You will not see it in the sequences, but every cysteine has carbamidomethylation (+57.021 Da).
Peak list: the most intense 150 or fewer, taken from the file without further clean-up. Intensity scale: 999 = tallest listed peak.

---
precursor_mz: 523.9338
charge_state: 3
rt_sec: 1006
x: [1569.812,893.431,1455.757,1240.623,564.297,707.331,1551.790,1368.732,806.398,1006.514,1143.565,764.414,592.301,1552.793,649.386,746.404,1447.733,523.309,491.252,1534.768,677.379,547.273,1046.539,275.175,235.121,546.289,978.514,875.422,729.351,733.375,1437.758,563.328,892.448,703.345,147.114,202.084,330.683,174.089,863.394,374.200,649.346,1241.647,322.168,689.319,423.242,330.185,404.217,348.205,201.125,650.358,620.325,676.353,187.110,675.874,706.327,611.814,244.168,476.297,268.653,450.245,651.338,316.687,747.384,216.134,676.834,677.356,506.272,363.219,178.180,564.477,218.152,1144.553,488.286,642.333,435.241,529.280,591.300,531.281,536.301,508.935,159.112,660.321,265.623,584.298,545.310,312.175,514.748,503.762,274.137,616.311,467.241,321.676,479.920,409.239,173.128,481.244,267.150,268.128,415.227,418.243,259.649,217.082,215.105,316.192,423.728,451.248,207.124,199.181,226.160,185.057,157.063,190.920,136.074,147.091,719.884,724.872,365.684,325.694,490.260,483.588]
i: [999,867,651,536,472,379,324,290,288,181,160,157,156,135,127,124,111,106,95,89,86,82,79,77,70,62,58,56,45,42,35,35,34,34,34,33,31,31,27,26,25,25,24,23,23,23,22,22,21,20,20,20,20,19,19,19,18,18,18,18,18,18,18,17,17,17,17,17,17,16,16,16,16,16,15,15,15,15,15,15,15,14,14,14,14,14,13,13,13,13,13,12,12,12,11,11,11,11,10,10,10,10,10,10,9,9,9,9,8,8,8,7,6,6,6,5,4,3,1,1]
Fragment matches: y1 +K 147.114; y2 +A 218.152; y3 +G 275.175; y4 +Q(deam) 404.217; y5 +S 491.252; y6 +T 592.301; y7 +D 707.331; y8 +V 806.398; y9 +S 893.431; y10 +I 1006.514; y10²⁺ 503.762; y11 +H 1143.565; y12 +P 1240.623; y13 +K 1368.732; y14 +S 1455.757; b2 +NS 202.084; b5 +KPH 564.297; b6 +I 677.379; b7 +S 764.414; b9 +VD 978.514; b13²⁺ 676.834; y2-NH3 201.125; y7-H2O 689.319; y9-H2O 875.422; y12-H2O²⁺ 611.814; y13-NH3²⁺ 676.353; y14-H2O 1437.758; b2-NH3 185.057; b3-H2O 312.175; b5-H2O 546.289; b5-NH3 547.273; b5-NH3²⁺ 274.137; b6-H2O²⁺ 330.185; b6-NH3²⁺ 330.683; b7-H2O 746.404; b7-NH3 747.384; b7-NH3²⁺ 374.200; b8-H2O²⁺ 423.242; b8-NH3²⁺ 423.728; b9-NH3²⁺ 481.244; b10-H2O²⁺ 531.281; b14-H2O²⁺ 703.345; a2 174.089; a5 536.301; a6 649.386; parent 1569.812; SV internal 187.110; PH-CO internal 207.124; VD internal 215.105; DT internal 217.082; PH internal 235.121; PHI internal 348.205; KPH internal 363.219; PHIS internal 435.241
Assignment: NSKPHISVDTSQ(deam)GAK [99%]
Modifications: deamidation on Q12; Formula: C65H108N20O25; Calculated mass: 1568.7794 Da; Share of listed intensity explained: 79%; Bond coverage: 14 of 14; Protein: Endoplasmic reticulum chaperone BiP (Hsc70-3, P29844); Residues: 124-138; Organism: Drosophila melanogaster; Neutral mass: 1568.780 Da

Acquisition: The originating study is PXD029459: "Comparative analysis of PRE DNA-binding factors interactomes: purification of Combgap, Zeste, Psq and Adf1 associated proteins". The sample was sourced from Drosophila melanogaster. Recorded for this sample: strain: S2 cells; material: nuclear extract; extract: immunoprecipitation eluate. The peptides come from proteins digested with trypsin. The spectra were recorded on Orbitrap Fusion Lumos.